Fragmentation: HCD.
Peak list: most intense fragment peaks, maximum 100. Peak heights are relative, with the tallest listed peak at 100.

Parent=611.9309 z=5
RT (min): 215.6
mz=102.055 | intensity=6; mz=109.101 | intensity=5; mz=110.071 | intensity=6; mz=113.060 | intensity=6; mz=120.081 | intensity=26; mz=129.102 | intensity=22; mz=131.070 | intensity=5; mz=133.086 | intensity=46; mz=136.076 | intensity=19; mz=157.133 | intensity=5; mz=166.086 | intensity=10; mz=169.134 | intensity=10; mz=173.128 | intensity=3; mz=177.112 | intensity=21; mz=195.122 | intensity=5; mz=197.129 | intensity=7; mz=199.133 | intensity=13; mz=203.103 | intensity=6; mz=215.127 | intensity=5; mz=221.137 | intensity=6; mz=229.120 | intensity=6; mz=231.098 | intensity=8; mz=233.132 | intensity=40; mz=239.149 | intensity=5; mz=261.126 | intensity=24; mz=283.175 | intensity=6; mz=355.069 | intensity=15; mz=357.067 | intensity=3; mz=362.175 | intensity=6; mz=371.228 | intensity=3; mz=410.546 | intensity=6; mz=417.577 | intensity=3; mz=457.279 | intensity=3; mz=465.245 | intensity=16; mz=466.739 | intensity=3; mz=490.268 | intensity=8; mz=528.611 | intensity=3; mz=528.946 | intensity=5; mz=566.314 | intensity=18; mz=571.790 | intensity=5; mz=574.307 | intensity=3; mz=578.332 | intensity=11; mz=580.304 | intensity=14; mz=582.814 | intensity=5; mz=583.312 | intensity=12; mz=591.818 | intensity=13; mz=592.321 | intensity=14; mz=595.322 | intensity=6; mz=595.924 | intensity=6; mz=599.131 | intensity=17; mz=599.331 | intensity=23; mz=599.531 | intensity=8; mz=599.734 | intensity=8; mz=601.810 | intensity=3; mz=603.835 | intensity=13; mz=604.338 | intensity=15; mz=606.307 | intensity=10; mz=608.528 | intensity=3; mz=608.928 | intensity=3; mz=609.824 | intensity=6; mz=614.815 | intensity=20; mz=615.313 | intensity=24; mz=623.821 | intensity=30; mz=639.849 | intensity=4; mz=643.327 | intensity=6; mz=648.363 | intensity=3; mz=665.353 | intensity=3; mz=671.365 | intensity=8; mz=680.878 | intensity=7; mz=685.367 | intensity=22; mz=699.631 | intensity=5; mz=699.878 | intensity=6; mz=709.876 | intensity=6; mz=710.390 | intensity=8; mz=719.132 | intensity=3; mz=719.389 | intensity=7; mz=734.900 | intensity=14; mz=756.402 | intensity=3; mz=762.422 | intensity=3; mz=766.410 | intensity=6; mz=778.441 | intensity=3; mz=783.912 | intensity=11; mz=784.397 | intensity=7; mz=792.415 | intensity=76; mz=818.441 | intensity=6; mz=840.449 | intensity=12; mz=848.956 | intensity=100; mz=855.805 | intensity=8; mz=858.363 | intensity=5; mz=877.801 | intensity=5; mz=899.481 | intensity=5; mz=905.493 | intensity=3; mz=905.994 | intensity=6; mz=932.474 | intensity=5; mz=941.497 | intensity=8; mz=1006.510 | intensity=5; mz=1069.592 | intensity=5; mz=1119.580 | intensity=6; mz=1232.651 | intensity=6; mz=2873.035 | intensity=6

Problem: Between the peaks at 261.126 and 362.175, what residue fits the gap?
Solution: A difference of 101.049 is observed; it matches threonine (T), residue mass 101.048.

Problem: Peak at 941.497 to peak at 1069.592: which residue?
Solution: Observed difference: 128.095. Matching residue: lysine (K). Residue mass: 128.095.

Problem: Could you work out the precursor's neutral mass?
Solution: The neutral mass is 3054.618 Da, from (m/z − 1.00728) × 5.

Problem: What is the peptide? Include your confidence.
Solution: M[Oxidation]LTELEKALNSIIDVYHKYSLIKGNF [very high, 99%]

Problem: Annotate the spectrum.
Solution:
848.956: y14^2+
792.415: y13^2+
233.132: a2
623.821: b11^2+
120.081: imm F
261.126: b2
615.313: b11-17^2+
599.331: p-64^5+ isotope
685.367: y11^2+
614.815: b11-18^2+
136.076: imm Y
599.131: p-64^5+
465.245: y4
604.338: y10^2+ isotope
734.900: y12^2+
580.304: b10^2+
603.835: y10^2+
840.449: y14-17^2+
578.332: y5
166.086: y1
941.497: y8
599.734: p-64^5+ 3rd isotope
671.365: b12-18^2+
599.531: p-64^5+ 2nd isotope
231.098: TE internal
855.805: y22^3+
490.268: y12^3+
197.129: b2-64
362.175: b3
203.103: TE-28 internal
102.055: imm E
905.994: y15^2+ isotope
595.322: y10-17^2+
110.071: imm H
229.120: ID internal
571.790: b10-17^2+
1069.592: y9
528.946: y13^3+ isotope
932.474: b8
905.493: y15^2+
528.611: y13^3+
466.739: b8^2+
608.528: p-17^5+
778.441: y7
371.228: LEK internal

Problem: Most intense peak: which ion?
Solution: m/z 848.956 is labelled y14^2+, which refers to the last 14 residues (IDVYHKYSLIKGNF), charge 2+.

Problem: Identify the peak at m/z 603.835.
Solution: m/z 603.835 is y10^2+: the last 10 residues (HKYSLIKGNF), charge 2+.

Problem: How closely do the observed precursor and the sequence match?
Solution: The expected m/z is 611.9293, making the error +2.7 ppm.

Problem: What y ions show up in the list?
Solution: y1, y4, y5, y7, y8, y9, y10, y11, y12, y13, y14, y15 and y22.